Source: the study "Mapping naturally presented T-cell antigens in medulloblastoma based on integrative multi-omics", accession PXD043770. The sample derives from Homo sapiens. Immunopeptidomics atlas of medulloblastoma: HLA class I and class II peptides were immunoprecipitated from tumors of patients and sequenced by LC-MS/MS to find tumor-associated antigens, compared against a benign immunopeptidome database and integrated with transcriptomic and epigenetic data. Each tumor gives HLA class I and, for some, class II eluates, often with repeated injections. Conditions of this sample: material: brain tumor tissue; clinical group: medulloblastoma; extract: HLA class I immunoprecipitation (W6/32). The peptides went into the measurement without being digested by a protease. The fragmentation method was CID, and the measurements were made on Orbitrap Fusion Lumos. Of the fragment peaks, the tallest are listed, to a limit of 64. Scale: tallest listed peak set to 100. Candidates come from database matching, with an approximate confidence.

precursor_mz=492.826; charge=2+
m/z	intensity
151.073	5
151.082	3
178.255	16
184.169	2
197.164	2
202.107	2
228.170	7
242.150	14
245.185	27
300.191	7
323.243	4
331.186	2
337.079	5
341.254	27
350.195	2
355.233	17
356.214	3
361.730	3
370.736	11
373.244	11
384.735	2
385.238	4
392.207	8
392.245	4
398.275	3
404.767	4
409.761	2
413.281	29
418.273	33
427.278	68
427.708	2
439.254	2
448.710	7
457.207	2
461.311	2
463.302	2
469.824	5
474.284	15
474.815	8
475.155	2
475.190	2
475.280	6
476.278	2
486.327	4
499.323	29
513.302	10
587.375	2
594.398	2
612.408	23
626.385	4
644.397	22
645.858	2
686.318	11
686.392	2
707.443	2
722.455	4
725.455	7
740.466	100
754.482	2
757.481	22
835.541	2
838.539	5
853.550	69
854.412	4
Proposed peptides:
1. KVIGTIQIL (confident, 99%)
Modifications: none
Chemical formula: C46H85N11O12
Monoisotopic mass: 983.6379 Da
Cleavages seen: 7 of 8
Source protein: Membrane-spanning 4-domains subfamily A member 6A (MS4A6A, Q9H2W1)
Residues: 46-54
Precursor neutral mass: 983.637 Da
Order not shown by the fragments: K1-V2
Annotated peaks:
151.073	5	n/a
151.082	3	n/a
178.255	16	n/a
184.169	2	n/a
197.164	2	n/a
202.107	2	n/a
228.170	7	b2
242.150	14	internal IQ
245.185	27	y2
300.191	7	n/a
323.243	4	b3-H2O
331.186	2	n/a
337.079	5	n/a
341.254	27	b3
350.195	2	n/a
355.233	17	y3-H2O
356.214	3	y3-NH3
361.730	3	b7-H2O++
370.736	11	b7++
373.244	11	y3
384.735	2	n/a
385.238	4	n/a
392.207	8	n/a
392.245	4	n/a
398.275	3	b4
404.767	4	n/a
409.761	2	n/a
413.281	29	n/a
418.273	33	b8-H2O++
427.278	68	b8++
427.708	2	n/a
439.254	2	n/a
448.710	7	n/a
457.207	2	n/a
461.311	2	n/a
463.302	2	n/a
469.824	5	n/a
474.284	15	n/a
474.815	8	n/a
475.155	2	n/a
475.190	2	n/a
475.280	6	n/a
476.278	2	n/a
486.327	4	y4
499.323	29	b5
513.302	10	n/a
587.375	2	y5
594.398	2	b6-H2O
612.408	23	b6
626.385	4	y6-H2O
644.397	22	y6
645.858	2	n/a
686.318	11	n/a
686.392	2	n/a
707.443	2	n/a
722.455	4	b7-H2O
725.455	7	n/a
740.466	100	b7
754.482	2	n/a
757.481	22	y7
835.541	2	b8-H2O
838.539	5	y8-H2O
853.550	69	b8
854.412	4	n/a